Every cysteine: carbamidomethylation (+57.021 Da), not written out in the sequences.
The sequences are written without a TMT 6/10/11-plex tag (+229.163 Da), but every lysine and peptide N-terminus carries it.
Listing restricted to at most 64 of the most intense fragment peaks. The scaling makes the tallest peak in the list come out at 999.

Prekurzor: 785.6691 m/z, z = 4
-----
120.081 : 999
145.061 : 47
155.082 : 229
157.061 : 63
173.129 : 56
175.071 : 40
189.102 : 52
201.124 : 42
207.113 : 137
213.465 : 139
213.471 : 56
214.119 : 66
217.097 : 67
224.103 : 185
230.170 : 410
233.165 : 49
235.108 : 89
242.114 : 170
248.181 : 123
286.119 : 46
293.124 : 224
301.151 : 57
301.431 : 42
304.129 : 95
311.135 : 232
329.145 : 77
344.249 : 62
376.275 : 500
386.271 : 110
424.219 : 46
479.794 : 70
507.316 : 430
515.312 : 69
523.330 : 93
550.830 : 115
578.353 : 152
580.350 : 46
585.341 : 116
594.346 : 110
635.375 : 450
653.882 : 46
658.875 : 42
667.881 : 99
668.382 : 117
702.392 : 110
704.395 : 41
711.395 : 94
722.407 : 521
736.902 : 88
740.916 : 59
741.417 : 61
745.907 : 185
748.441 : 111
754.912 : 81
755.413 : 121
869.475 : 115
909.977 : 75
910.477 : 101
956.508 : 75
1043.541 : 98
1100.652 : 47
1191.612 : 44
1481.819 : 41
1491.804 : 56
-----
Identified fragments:
376.275,y1 +K
507.316,y2 +M
578.353,y3 +A
635.375,y4 +G
722.407,y5 +S
869.475,y6 +F
956.508,y7 +S
1043.541,y8 +S
386.271,b1 +R
523.330,b2 +H
748.441,b4 +PQ
479.794,b6(2+) +PL
515.312,b7(2+) +A
1100.652,b8 +A
550.830,b8(2+)
594.346,b9(2+) +S
667.881,b10(2+) +F
711.395,b11(2+) +S
754.912,b12(2+) +S
704.395,y5-18
585.341,b9-18(2+)
658.875,b10-18(2+)
702.392,b11-18(2+)
1491.804,b12-17
745.907,b12-18(2+)
909.977,b16-18(2+)
910.477,b16-17(2+)
145.061,internal GS
155.082,internal PG
157.061,internal SS-18
173.129,internal SL-28
175.071,internal SS
201.124,internal SL
207.113,internal SF-28
217.097,internal SF-18
224.103,internal SPG-18
235.108,internal SF
242.114,internal SPG
329.145,internal SSPG
120.081,imm. F
230.170,tag ion
668.382,b10(2+) isotope
755.413,b12(2+) isotope
Peptide: RHPQPLAASFSSPGSSLFSSFSGAMK, probability 99%
Modifications: only the fixed ones
Molecular formula: C135[13C]8H221N35[15N]2O40S
Calculated mass: 3138.6326 Da
Explained intensity: 81%
Bonds covered: 18 of 25
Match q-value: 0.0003
From protein: Synapsin-3 (Syn3, Q8JZP2)
Residues: 43-68
Protein's organism: Mus musculus
Order not fixed by the main ion series: P3-Q4, P5-L6, P13-F18

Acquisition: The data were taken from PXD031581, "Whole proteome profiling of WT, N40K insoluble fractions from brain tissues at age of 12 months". Source organism: Mus musculus. The sample: run type: fraction series; material: hippocampus; time: 12 months of age; extract: RIPA-insoluble fraction (8 M urea, 2% SDS); tmt mix: wild type and N40K transgenic; fraction: 32. Digest: trypsin. Spectra were recorded on Q Exactive HF using HCD fragmentation.